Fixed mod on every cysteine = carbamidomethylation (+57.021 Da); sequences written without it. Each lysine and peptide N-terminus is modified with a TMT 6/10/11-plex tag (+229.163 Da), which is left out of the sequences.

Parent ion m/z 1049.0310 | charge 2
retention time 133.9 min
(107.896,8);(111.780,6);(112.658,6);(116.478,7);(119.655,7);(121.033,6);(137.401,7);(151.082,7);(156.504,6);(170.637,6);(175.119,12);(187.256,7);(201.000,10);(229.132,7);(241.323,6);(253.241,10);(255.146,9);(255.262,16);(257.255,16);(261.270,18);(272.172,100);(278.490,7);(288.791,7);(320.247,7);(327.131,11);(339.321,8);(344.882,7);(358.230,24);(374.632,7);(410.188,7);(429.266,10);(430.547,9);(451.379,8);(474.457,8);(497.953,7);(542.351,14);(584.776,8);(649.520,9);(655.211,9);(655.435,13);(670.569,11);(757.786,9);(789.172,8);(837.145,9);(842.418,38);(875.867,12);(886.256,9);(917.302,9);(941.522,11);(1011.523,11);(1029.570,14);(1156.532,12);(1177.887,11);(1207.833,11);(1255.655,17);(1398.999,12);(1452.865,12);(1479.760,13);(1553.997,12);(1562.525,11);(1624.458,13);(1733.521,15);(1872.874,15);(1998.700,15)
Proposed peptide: QALLGGGDAQDPFPNDPR
How sure: probable
Molecular formula: C88[13C]4H142N25[15N]O30; Theoretical neutral mass: 2096.0490 Da; Intensity explained: 35%; Bond coverage: 8 of 17; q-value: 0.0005; Neutral mass: 2096.047 Da
Ions assigned: 175.119 is y1, 255.146 is y2-NH3, 272.172 is y2, 327.131 is int(PND), 358.230 is b1, 429.266 is b2, 542.351 is b3, 655.435 is b4, 842.418 is y7, 941.522 is b8, 1156.532 is y10, 1255.655 is b11

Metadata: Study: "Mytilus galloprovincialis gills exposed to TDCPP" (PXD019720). Sample origin: Mytilus galloprovincialis. Sample conditions: run type: fraction series; material: gills; mixed conditions: control, solvent control (acetone) and TDCPP 10 µg/L at 7 and 28 days; extract: high pH reversed-phase peptide fraction; fraction: fraction 3. The proteins had been digested by trypsin. These spectra were measured on LTQ Orbitrap Elite.